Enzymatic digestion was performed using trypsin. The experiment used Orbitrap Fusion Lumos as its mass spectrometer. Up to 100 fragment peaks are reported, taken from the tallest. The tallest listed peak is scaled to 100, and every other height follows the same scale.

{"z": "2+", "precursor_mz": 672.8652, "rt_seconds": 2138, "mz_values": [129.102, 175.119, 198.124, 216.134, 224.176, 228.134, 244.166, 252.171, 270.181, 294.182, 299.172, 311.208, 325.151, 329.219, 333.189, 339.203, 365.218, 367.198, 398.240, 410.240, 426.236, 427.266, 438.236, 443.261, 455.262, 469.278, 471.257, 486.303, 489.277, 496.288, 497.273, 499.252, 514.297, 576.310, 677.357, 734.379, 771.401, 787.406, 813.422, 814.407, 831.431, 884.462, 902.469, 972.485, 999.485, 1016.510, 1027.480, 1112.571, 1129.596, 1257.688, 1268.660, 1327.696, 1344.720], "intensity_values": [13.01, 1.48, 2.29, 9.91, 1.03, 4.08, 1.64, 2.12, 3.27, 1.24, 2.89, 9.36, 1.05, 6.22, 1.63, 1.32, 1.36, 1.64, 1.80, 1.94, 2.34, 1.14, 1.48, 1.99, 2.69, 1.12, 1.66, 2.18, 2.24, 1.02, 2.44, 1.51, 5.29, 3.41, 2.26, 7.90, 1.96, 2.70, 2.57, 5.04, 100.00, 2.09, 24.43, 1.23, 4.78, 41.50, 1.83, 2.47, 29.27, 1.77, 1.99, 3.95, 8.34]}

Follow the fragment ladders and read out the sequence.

Precursor record: m/z 672.8652 | charge 2+ | neutral mass 1343.716 Da.

y series read C-terminus first; origin at water plus a proton (19.018):
y1 175.119: +156.101 = R
y3 333.189: +158.070 = perhaps A + S, or G + T (order unknown)
y? 489.277: +156.088 = perhaps R, or G + V (order unknown)
y? 576.310: +87.033 = S
y? 677.357: +101.047 = T
y? 734.379: +57.022 = G
y? 831.431: +97.052 = P
y? 902.469: +71.038 = A
y? 1016.510: +114.041 = N
y? 1129.596: +113.086 = L/I
y? 1257.688: +128.092 = K
Beyond the last y ion, up to the whole peptide (MH+): 87.04 = S

b ladder as read from the N-terminus, with a proton (1.007) as the base:
b2 216.134: +215.127 = perhaps K + S (order unknown)
b3 329.219: +113.085 = L/I
b4 443.261: +114.042 = N
b5 514.297: +71.036 = A

That gives SKLNAPGTS<156.088><158.070>R; these steps do not settle the rest. Mass does not tell L from I, so L stands for either.

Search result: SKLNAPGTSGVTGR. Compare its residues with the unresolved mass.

- GV: calculated 156.090, observed 156.088
- TG: calculated 158.069, observed 158.070
The whole peptide comes to 1343.716 Da, against 1343.716 measured.

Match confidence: 0.99
Fragment ions:
ion	m/z
y1	175.119
b2-H2O	198.124
b2	216.134
internal LN	228.134
internal LNA	299.172
b3-H2O	311.208
b3	329.219
y3	333.189
b4-NH3	426.236
internal KLNA	427.266
b4	443.261
a5	486.303
y5	489.277
b5-H2O	496.288
b5-NH3	497.273
internal PGTSGV	499.252
b5	514.297
y6	576.310
y7	677.357
y8	734.379
y9-H2O	813.422
y9-NH3	814.407
y9	831.431
y10-H2O	884.462
y10	902.469
y11-NH3	999.485
y11	1016.510
y12-NH3	1112.571
y12	1129.596
y13	1257.688
parent	1344.720